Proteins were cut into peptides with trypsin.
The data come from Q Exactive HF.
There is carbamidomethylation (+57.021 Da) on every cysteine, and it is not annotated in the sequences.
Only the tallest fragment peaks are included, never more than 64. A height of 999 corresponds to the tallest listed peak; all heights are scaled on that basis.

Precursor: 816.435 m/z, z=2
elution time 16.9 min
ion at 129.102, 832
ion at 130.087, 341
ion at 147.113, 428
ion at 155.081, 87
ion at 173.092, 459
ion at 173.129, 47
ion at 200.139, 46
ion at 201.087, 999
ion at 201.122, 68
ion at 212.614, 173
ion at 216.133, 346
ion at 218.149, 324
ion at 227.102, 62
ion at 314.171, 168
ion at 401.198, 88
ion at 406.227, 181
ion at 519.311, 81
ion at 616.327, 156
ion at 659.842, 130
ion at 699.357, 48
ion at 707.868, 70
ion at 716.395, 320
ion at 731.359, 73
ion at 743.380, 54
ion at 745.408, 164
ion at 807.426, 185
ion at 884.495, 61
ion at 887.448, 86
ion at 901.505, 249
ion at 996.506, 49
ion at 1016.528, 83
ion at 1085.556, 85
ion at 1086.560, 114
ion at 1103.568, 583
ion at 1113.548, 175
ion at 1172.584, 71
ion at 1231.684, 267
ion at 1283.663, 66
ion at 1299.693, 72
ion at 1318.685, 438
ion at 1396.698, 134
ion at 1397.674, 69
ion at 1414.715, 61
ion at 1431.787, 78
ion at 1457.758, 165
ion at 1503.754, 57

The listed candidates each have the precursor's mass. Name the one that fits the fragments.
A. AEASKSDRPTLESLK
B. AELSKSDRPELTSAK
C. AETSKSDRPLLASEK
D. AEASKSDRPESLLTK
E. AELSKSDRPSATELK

B - AELSKSDRPELTSAK.

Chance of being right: 99%
Peak assignments:
b2: 201.09
y1-H2O: 129.10
y10: 1103.57
a2: 173.09
y12: 1318.69
y1: 147.11
int. SK: 216.13
y1-NH3: 130.09
y2: 218.15
y13(2+): 716.40
y11: 1231.68
y8: 901.51
prec-H2O(2+): 807.43
y4: 406.23
b10: 1113.55
b3: 314.17
y7: 745.41
b6: 616.33
b13-H2O: 1396.70
y12(2+): 659.84
y10-NH3: 1086.56
b4: 401.20
b8: 887.45
y10-H2O: 1085.56
y9: 1016.53
y5: 519.31
y13: 1431.79
b7: 731.36
b13(2+): 707.87
b13-NH3: 1397.67
y2-NH3: 201.12
int. PE: 227.10
b13: 1414.72
y8-NH3: 884.50
b14(2+): 743.38
b13-NH3(2+): 699.36
y2-H2O: 200.14